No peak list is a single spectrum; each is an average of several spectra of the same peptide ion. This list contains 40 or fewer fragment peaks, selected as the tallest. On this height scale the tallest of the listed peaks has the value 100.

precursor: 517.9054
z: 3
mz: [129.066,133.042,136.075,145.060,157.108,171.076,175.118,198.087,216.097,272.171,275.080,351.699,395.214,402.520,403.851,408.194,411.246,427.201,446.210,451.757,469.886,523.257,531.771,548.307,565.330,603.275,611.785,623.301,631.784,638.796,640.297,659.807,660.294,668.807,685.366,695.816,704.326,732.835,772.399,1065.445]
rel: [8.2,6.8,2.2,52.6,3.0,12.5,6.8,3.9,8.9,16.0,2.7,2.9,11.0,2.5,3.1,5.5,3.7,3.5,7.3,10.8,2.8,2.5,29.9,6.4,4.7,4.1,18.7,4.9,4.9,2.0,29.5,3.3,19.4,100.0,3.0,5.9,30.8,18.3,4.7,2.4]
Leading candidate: SGAGGC[Carbamidomethyl]C[Carbamidomethyl]LSHHRPR
Reliability: 99%
Modified residues: carbamidomethylation on C6 and carbamidomethylation on C7
Theoretical neutral mass: 1550.6943 Da
Backbone bonds with an ion: 12 of 13
Source protein: Late cornified envelope protein 2B (LCE2B, O14633)
Protein positions: 66-79
Order taken from the database: H11-R12
Peak identities: [(175.118, "y_1"), (272.171, "y_2"), (565.330, "y_4"), (351.699, "y_5++"), (395.214, "y_6++"), (451.757, "y_7++"), (531.771, "y_8++"), (611.785, "y_9++"), (640.297, "y_10++"), (668.807, "y_11++"), (446.210, "y_11+++"), (704.326, "y_12++"), (469.886, "y_12+++"), (732.835, "y_13++"), (145.060, "b_2"), (216.097, "b_3"), (157.108, "y_1-H2O"), (411.246, "y_3-NH3"), (548.307, "y_4-NH3"), (685.366, "y_5-NH3"), (772.399, "y_6-NH3"), (523.257, "y_8-NH3++"), (603.275, "y_9-NH3++"), (659.807, "y_11-H2O++"), (660.294, "y_11-NH3++"), (695.816, "y_12-NH3++"), (198.087, "b_3-H2O"), (129.066, "int GA"), (275.080, "int GGC[Carbamidomethyl]"), (133.042, "Imm-C(cam)")]

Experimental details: The sample originates from Homo sapiens. Which fragmentation method? HCD.